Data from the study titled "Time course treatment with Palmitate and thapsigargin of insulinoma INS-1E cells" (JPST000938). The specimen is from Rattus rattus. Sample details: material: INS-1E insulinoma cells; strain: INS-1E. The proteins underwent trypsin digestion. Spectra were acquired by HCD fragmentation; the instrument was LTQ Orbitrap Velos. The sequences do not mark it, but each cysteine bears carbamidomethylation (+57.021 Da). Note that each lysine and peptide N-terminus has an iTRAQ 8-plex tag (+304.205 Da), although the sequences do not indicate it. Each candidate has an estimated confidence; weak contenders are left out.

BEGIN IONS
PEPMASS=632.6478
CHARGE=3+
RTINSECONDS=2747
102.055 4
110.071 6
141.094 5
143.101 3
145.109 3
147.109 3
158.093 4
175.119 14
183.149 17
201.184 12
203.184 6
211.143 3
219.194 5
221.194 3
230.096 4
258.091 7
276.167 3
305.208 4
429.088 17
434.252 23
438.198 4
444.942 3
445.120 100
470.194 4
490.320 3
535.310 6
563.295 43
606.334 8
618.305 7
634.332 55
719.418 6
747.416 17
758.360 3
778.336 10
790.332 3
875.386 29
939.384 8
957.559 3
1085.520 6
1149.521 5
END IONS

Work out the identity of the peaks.
* 634.332 = b3
* 563.295 = b2
* 875.386 = y7-CH4SO
* 434.252 = b1
* 183.149 = internal IP-CO
* 747.416 = b4
* 175.119 = y1
* 778.336 = y6-CH4SO
* 939.384 = y7
* 606.334 = a3
* 258.091 = internal PC
* 618.305 = y5-CH4SO
* 1085.520 = y9-CH4SO
* 535.310 = a2
* 719.418 = a4
* 1149.521 = y9
* 230.096 = internal PC-CO
* 438.198 = y7-CH4SO 2+
* 102.055 = immonium E
* 305.208 = cleaved tag
* 158.093 = y1-NH3
* 470.194 = y7 2+
* 211.143 = internal IP
* 957.559 = b6
* 276.167 = y2

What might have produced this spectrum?
EEAIPLPCM(ox)CVTR
Probability correct: 0.99